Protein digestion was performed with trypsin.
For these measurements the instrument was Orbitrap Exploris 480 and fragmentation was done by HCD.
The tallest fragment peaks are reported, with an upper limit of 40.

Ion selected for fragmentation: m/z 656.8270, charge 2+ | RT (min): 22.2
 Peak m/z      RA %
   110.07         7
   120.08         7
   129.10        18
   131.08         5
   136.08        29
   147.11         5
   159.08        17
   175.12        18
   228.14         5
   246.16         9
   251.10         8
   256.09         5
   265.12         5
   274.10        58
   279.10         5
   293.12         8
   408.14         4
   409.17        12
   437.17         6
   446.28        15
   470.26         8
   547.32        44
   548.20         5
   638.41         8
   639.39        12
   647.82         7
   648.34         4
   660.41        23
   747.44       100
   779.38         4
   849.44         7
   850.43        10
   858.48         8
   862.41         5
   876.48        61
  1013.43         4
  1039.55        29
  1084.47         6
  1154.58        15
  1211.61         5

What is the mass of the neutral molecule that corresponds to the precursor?
The expression (m/z − 1.00728) × 2 evaluates to 1311.639 Da.

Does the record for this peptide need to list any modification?
No, there is none to report.

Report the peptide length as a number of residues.
12 residues.

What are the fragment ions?
y(1) (175.12) | y(2) (246.16) | y(4) (446.28) | y(5) (547.32) | y(6) (660.41) | y(7) (747.44) | y(8) (876.48) | y(9) (1039.55) | y(10) (1154.58) | y(11) (1211.61) | b(2) (159.08) | b(3) (274.10) | b(4) (437.17) | y(8)-H2O (858.48) | b(3)-H2O (256.09) | b(5)-H2O (548.20) | a(2) (131.08) | a(4) (409.17) | p-H2O++ (647.82) | internal-YE-CO (265.12) | internal-YE (293.12) | internal-DYE (408.14) | Y immonium (136.08)

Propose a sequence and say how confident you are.
TGDYESITSIAR 99%

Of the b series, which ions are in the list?
b2, b3 and b4.

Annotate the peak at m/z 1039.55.
At m/z 1039.55: y(9), corresponding to the last 9 residues (YESITSIAR), charge 1+.